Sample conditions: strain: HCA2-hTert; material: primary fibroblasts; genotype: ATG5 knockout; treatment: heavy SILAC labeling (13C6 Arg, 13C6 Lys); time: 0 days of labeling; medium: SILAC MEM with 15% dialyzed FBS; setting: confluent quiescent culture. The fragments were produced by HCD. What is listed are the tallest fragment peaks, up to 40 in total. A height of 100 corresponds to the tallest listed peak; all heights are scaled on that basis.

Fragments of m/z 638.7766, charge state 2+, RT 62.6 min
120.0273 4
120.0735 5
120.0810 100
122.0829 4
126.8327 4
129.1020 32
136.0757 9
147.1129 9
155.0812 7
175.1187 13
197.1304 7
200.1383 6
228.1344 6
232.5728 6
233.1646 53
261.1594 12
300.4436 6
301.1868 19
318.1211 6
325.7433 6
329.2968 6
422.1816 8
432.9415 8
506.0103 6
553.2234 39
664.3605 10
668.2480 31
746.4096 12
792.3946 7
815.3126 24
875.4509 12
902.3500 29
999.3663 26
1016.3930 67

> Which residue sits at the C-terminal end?
Arginine, R.

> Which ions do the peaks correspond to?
{"120.08": "immonium F", "175.12": "y1", "200.14": "internal LN-CO", "228.13": "internal LN", "233.16": "a2", "261.16": "b2", "318.12": "y2-NH3", "422.18": "y3", "553.22": "y4", "668.25": "y5", "815.31": "y6", "902.35": "y7", "999.37": "y8-NH3", "1016.39": "y8"}

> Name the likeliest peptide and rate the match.
FLNSFDMSC(cam)R
Assignment confidence: 99%

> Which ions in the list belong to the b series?
b2.